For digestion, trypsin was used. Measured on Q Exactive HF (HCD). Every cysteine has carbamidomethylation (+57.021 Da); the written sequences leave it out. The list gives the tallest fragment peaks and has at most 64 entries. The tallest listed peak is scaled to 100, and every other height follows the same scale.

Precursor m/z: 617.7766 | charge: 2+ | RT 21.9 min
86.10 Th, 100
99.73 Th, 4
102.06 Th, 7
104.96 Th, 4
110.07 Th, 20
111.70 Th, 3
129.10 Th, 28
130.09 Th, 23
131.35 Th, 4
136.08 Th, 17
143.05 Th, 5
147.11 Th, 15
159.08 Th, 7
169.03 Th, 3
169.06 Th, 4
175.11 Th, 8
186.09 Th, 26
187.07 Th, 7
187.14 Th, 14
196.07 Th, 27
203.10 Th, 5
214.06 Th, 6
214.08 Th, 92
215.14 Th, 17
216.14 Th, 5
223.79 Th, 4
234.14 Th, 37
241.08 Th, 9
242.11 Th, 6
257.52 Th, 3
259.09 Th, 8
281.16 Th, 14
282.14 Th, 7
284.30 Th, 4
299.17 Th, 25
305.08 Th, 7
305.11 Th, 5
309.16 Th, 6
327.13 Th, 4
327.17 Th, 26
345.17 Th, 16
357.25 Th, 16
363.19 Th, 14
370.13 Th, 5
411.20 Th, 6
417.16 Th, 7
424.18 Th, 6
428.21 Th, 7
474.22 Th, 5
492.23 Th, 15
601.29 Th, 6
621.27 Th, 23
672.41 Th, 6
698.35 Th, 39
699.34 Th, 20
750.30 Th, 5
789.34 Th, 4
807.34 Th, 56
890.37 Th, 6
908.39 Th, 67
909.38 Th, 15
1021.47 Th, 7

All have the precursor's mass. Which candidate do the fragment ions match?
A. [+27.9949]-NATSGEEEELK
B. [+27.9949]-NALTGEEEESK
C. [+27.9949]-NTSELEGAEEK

Option B. In terms of matched b and y ions, the counts are 4 for A, 13 for B and 2 for C.

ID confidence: very likely, 90%
Labelled peaks: [(86.10, "Imm-L/I"), (102.06, "Imm-E"), (129.10, "y1-H2O"), (130.09, "y1-NH3"), (143.05, "b1"), (147.11, "y1"), (159.08, "internal-TG"), (169.06, "internal-GE-H2O"), (186.09, "a2"), (187.07, "internal-GE"), (187.14, "internal-LT-CO"), (196.07, "b2-H2O"), (214.08, "b2"), (215.14, "internal-LT"), (216.14, "y2-H2O"), (234.14, "y2"), (241.08, "internal-EE-H2O"), (259.09, "internal-EE"), (299.17, "a3"), (309.16, "b3-H2O"), (327.17, "b3"), (345.17, "y3-H2O"), (363.19, "y3"), (411.20, "b4-NH3"), (417.16, "internal-TGEE"), (428.21, "b4"), (474.22, "y4-H2O"), (492.23, "y4"), (621.27, "y5"), (750.30, "y6"), (789.34, "y7-H2O"), (807.34, "y7"), (890.37, "y8-H2O"), (908.39, "y8"), (1021.47, "y9")]